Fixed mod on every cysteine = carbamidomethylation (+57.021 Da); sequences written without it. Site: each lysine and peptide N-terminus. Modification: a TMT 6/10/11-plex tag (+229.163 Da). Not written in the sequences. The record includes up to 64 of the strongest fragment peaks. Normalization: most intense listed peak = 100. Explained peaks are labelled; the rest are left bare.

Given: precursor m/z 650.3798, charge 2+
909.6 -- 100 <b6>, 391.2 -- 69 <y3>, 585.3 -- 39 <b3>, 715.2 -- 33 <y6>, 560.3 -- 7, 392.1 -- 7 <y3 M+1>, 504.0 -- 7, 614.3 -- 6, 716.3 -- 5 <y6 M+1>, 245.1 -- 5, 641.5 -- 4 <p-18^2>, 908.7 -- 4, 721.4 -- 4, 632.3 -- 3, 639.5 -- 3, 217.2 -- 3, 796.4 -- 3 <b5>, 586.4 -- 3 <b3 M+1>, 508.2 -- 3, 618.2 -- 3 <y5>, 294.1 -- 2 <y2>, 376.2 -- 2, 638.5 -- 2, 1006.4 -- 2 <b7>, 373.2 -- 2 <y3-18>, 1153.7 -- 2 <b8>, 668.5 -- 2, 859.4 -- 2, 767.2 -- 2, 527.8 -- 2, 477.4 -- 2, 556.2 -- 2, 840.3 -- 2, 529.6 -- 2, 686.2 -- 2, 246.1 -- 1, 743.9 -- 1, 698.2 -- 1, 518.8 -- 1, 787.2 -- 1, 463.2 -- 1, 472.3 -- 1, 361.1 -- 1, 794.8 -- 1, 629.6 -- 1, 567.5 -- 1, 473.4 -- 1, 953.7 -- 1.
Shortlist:
* ELIPNIPFQ (confidence 0.99)
Chemical formula: C59[13C]4H99N12[15N]O16
Calculated monoisotopic mass: 1298.7437 Da
Intensity explained: 77%
Bonds covered: 6 of 8
Protein: Pyruvate carboxylase, mitochondrial (PC, P11498)
Organism: Homo sapiens
Neutral mass: 1298.745 Da
Termini: one end was not made by the enzyme

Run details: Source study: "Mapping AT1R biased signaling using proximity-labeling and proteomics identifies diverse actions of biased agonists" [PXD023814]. Derived from Homo sapiens. Recorded for this sample: material: cells (streptavidin-enriched proximity-labeled proteins); genotype: doxycycline-inducible AT1R-APEX overexpression; extract: biotin-streptavidin enrichment; method: TMT multiplexed labeling, Orbitrap. The protein sample was treated with trypsin for digestion. MS2 fragmentation method: CID. Low-resolution MS/MS; allow 0.5 m/z on fragment masses.